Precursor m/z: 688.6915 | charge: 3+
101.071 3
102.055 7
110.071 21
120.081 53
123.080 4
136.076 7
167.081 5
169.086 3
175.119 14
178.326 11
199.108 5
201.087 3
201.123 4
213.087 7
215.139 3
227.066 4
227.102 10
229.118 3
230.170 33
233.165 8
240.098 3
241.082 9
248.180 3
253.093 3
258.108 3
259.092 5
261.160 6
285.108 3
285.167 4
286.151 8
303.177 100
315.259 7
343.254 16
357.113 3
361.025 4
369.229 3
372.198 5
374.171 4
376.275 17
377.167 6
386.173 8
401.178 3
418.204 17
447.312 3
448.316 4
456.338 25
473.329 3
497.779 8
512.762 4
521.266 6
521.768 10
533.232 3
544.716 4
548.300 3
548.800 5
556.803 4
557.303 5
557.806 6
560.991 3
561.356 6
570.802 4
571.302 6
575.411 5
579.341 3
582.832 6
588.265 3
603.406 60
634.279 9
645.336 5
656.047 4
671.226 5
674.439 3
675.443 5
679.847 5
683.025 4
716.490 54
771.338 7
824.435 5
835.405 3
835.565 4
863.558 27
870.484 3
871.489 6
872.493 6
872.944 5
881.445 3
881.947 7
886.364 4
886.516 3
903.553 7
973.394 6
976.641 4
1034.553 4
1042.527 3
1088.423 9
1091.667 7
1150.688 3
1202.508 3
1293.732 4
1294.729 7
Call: (tmt)-ILFIFIDSDHTDN(deam)QR - confident, 99%
Modified residues: a TMT 6/10/11-plex tag on the N-terminus and deamidation on N13; Error: +0.0 ppm; Backbone bonds with an ion: 14 of 14; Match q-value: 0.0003; Protein match: Protein disulfide-isomerase (P4hb, P09103); Precursor neutral mass: 2063.053 Da; Stretches of unproven order: none
Ion assignments:
ion	m/z
immonium Q	101.071
immonium H	110.071
immonium F	120.081
y1	175.119
int ID-CO	201.123
int ID	229.118
tag ion	230.170
int LF-CO	233.165
int DH	253.093
int LF	261.160
y2-H2O	285.167
y2-NH3	286.151
y2	303.177
a1	315.259
b1	343.254
y6-H2O++	377.167
y6++	386.173
y3-NH3	401.178
y3	418.204
b2	456.338
y4	533.232
y9++	544.716
a3	575.411
b3	603.406
y5	634.279
b4	716.490
y6	771.338
a5	835.565
b5	863.558
b13++	881.445
b13++ M+1	881.947
y7	886.364
y8	973.394
b6	976.641
y9	1088.423
b7	1091.667
b9	1293.732

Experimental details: Sample species: Mus musculus. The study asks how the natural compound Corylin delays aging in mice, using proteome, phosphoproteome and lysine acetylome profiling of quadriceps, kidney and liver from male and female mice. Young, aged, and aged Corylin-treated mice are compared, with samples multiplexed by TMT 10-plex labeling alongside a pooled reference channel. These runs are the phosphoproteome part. Recorded for this sample: strain: C57BL/6J; material: quadriceps muscle; extract: TiO2 phosphopeptide enrichment (acetyl-lysine flow-through); sex: male; mixed groups: young, aged, aged + Corylin, pooled reference. The sample was digested using trypsin. Run on Orbitrap Fusion Lumos.